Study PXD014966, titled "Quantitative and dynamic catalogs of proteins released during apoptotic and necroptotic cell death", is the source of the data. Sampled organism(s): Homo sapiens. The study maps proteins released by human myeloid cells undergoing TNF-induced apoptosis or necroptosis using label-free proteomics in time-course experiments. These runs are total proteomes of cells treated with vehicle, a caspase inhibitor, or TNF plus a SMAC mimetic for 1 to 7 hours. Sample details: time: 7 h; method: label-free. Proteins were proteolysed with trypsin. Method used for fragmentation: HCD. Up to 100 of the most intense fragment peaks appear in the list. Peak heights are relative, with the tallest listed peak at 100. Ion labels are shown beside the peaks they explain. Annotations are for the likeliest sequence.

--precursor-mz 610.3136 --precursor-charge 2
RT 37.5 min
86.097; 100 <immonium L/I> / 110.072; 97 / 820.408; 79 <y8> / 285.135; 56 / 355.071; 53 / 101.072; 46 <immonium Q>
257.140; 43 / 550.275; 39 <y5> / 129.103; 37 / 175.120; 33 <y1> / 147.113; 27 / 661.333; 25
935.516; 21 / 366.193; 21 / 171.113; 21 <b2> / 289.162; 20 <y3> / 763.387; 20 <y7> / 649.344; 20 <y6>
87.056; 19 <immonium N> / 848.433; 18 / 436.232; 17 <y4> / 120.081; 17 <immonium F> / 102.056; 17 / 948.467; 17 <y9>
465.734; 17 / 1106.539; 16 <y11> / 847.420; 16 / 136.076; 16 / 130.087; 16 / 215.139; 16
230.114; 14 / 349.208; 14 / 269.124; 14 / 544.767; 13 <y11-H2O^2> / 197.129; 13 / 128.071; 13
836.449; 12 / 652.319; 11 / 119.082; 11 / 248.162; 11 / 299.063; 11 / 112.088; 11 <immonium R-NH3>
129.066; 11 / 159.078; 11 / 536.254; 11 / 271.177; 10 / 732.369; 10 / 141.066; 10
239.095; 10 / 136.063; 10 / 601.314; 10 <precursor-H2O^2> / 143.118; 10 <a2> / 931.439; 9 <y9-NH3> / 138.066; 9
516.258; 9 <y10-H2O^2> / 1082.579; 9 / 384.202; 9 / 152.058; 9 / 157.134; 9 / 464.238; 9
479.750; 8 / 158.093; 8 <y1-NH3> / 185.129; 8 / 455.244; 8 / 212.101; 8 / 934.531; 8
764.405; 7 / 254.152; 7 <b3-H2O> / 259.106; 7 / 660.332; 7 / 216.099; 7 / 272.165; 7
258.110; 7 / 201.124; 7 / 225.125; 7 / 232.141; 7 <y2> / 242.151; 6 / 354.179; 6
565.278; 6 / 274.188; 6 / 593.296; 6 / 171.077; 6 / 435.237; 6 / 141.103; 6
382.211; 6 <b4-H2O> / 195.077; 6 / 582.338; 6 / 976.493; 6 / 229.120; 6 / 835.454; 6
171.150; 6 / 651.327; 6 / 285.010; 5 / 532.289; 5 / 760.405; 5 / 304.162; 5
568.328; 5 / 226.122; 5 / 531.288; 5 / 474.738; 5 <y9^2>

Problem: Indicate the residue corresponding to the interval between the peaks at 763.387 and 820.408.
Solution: Gap 57.021: glycine (G), residue mass 57.021.

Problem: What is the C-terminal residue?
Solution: R, that is, arginine.

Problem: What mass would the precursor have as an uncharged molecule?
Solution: 1218.613 Da, from (m/z − 1.00728) × 2.

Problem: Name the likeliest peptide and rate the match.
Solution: IGTQGNVNFGGR, near certain

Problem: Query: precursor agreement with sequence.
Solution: theoretical_mz=610.3125; error=+1.7 ppm.

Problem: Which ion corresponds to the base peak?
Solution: m/z 86.097 is assigned as immonium L/I, that is, the immonium ion of leucine or isoleucine.

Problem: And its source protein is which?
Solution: Tyrosine-protein kinase SYK (SYK, P43405), residues 262 to 273.